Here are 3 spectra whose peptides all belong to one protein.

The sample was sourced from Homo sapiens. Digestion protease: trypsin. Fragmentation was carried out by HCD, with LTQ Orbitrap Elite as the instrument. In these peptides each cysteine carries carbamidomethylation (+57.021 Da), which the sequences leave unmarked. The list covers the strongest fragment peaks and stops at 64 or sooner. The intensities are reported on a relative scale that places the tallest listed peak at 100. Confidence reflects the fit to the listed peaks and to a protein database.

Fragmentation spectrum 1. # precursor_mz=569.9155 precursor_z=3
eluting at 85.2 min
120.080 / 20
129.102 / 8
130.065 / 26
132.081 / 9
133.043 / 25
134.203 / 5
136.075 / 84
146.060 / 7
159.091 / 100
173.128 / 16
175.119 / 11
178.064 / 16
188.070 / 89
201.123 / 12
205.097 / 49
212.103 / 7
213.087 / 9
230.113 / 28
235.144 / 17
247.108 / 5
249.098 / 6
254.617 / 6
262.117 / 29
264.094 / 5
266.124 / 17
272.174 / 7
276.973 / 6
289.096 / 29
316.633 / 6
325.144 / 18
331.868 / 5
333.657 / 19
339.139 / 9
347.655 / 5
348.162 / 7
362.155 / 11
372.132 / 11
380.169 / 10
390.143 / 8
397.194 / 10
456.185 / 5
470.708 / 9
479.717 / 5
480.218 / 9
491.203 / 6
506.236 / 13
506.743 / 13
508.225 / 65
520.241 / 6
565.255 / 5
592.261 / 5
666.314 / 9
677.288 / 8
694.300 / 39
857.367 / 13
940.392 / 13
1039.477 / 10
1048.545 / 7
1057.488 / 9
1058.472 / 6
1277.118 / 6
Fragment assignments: {"205.097": "y_1+ +W", "262.117": "y_2+ +G", "266.124": "b_2+ +HQ", "380.169": "b_3+ +N", "508.225": "b_4+ +Q", "254.617": "b_4++", "694.300": "b_5+ +W", "347.655": "b_5++", "857.367": "b_6+ +Y", "479.717": "b_7++ +T", "1057.488": "b_8+ +V", "249.098": "b_2-NH3+", "362.155": "b_3-H2O+", "491.203": "b_4-NH3+", "677.288": "b_5-NH3+", "339.139": "b_5-NH3++", "940.392": "b_7-H2O+", "470.708": "b_7-H2O++", "1039.477": "b_8-H2O+", "520.241": "b_8-H2O++", "666.314": "a_5+", "173.128": "internal TV-CO", "201.123": "internal TV", "212.103": "internal QT-H2O", "230.113": "internal QT", "289.096": "internal CQ", "372.132": "internal CQT-H2O", "390.143": "internal CQT", "133.043": "immonium C(cam)", "136.075": "immonium Y", "159.091": "immonium W"}
Best hit: HQNQWYTVCQTGW (near certain)

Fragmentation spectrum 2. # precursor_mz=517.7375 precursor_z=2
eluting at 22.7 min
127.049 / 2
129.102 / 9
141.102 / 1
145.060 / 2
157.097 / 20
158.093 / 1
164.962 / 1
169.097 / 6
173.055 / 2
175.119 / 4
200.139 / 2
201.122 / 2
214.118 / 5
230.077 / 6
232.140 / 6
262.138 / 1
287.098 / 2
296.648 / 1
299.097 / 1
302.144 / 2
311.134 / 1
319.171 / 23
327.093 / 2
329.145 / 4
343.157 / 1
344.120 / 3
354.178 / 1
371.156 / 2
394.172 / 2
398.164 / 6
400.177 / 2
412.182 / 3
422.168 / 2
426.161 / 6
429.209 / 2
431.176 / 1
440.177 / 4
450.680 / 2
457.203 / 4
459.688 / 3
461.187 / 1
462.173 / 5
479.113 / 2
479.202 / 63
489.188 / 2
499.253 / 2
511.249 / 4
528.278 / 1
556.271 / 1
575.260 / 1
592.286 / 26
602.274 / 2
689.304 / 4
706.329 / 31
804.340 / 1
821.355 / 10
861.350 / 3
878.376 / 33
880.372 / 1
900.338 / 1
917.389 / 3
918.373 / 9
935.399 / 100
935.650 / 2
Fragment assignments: {"175.119": "y_1+ +R", "232.140": "y_2+ +G", "319.171": "y_3+ +S", "479.202": "y_4+ +C", "592.286": "y_5+ +L", "296.648": "y_5++", "706.329": "y_6+ +N", "821.355": "y_7+ +D", "878.376": "y_8+ +G", "935.399": "y_9+ +G", "157.097": "b_2+ +VG", "214.118": "b_3+ +G", "329.145": "b_4+ +D", "556.271": "b_6+ +NL", "158.093": "y_1-NH3+", "302.144": "y_3-NH3+", "461.187": "y_4-H2O+", "462.173": "y_4-NH3+", "575.260": "y_5-NH3+", "689.304": "y_6-NH3+", "861.350": "y_8-NH3+", "431.176": "y_8-NH3++", "917.389": "y_9-H2O+", "918.373": "y_9-NH3+", "459.688": "y_9-NH3++", "311.134": "b_4-H2O+", "426.161": "b_5-NH3+", "129.102": "a_2+", "528.278": "a_6+", "127.049": "internal SG-H2O", "145.060": "internal SG", "173.055": "internal GD", "230.077": "internal DN", "287.098": "internal GDN", "344.120": "internal GGDN"}
Best hit: VGGDNLCSGR (near certain)

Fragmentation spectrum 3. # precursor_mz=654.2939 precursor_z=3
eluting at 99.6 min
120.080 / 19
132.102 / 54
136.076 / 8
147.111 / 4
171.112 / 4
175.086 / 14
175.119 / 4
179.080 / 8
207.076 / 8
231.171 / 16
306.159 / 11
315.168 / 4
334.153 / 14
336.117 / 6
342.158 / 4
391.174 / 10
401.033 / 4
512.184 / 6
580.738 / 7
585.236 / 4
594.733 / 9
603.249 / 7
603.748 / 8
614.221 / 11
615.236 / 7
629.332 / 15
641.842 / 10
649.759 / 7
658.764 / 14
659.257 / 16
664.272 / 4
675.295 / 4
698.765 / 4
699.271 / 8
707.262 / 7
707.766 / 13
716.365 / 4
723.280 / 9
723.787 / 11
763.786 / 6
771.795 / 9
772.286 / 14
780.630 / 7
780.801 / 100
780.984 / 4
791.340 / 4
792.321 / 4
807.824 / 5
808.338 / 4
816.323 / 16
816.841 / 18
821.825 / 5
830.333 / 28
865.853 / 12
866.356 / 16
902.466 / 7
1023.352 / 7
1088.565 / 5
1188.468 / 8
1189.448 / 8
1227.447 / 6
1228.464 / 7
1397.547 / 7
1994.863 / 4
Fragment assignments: {"132.102": "y_1+ +I", "231.171": "y_2+ +V", "334.153": "b_2+ +FW", "391.174": "b_3+ +G", "675.295": "b_5+ +FH", "1188.468": "b_9+", "594.733": "b_9++", "658.764": "b_10++ +Q", "723.280": "b_11++ +E", "780.801": "b_12++ +D", "830.333": "b_13++ +V", "865.853": "b_14++ +A", "649.759": "b_10-H2O++", "771.795": "b_12-H2O++", "772.286": "b_12-NH3++", "821.825": "b_13-NH3++", "306.159": "a_2+", "171.112": "internal VA", "120.080": "immonium F", "723.787": "b_11++ isotope", "866.356": "b_14++ isotope"}
Best hit: FWGFHDCTHQEDVAVI (near certain)

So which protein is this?
CD5 antigen-like (CD5L, O43866).

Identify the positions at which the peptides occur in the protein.
HQNQWYTVCQTGW (155-167), VGGDNLCSGR (247-256), FWGFHDCTHQEDVAVI (329-344).

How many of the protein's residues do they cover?
They cover 39 of 347 residues (11%).